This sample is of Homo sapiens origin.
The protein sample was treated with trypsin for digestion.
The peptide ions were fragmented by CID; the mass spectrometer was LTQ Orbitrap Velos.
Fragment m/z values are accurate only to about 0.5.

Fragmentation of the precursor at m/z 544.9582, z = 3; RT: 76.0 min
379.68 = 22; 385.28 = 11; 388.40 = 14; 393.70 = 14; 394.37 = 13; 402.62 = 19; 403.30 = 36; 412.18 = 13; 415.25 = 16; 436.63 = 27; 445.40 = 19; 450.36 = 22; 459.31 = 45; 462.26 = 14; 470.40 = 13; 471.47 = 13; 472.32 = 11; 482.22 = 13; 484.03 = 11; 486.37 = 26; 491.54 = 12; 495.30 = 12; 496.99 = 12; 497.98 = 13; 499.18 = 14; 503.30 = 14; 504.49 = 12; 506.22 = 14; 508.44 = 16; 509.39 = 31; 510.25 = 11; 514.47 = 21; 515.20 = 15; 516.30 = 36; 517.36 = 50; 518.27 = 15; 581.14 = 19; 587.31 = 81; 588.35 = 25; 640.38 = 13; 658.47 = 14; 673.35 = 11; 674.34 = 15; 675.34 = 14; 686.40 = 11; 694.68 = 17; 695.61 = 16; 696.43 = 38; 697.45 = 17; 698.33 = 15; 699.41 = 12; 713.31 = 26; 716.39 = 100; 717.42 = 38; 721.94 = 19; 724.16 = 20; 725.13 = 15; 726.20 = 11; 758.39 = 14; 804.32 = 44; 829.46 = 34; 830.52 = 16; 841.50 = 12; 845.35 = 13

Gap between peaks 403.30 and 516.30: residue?
Observed difference: 113.00. Matching residue: leucine or isoleucine (L/I). Residue mass: 113.08.

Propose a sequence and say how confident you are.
{"GK(+8)GHTDAEIEAIFTK(+8)": "99%"}

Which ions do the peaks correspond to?
403.30 is y3, 516.30 is y4, 587.31 is y5, 716.39 is y6, 829.46 is y7, 415.25 is y7++, 804.32 is b8, 459.31 is b9++, 588.35 is y5 13C, 717.42 is y6 13C, 830.52 is y7 13C

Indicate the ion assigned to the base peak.
That's y6 at m/z 716.39, in other words the last 6 residues (EAIFTK), charge 1+.

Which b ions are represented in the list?
b8 and b9.